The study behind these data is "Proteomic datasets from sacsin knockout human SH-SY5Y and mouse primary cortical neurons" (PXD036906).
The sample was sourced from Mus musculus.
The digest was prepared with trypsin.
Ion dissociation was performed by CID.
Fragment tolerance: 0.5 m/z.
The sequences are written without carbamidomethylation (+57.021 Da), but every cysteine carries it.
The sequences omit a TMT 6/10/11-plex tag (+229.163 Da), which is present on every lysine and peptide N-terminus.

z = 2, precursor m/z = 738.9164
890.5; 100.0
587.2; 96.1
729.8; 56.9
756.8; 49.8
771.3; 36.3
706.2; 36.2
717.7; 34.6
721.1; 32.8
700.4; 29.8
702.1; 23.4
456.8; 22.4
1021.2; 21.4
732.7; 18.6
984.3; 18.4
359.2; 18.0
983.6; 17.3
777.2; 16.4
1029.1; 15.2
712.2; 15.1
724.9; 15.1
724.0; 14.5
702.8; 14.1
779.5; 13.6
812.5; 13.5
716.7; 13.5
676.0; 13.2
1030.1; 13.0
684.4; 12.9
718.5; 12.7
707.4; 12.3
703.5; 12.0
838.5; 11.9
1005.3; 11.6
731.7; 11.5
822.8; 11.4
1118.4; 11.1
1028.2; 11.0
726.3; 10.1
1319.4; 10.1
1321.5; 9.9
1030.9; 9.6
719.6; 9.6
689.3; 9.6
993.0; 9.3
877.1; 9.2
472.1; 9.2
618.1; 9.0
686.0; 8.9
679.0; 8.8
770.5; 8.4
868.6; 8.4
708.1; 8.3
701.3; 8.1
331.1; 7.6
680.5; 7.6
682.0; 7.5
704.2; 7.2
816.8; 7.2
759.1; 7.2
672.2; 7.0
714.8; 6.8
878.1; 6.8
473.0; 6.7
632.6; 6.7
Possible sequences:
#1 ELDLAPYGTLR, probability 0.99
PTMs: only the fixed ones; Error: -0.3 ppm; Protein: Synaptotagmin-12 (Syt12, Q920N7); Location: 119-129; Taxon: Mus musculus; Measured neutral mass: 1475.818 Da
Annotation:
706.2,y6
777.2,y7
890.5,y8
1005.3,y9
1118.4,y10
359.2,b1
472.1,b2
587.2,b3
700.4,b4
771.3,b5
868.6,b6
689.3,y6-NH3
331.1,a1
672.2,a4
729.8,precursor-H2O 2+
701.3,b4 iso1
707.4,y6 iso1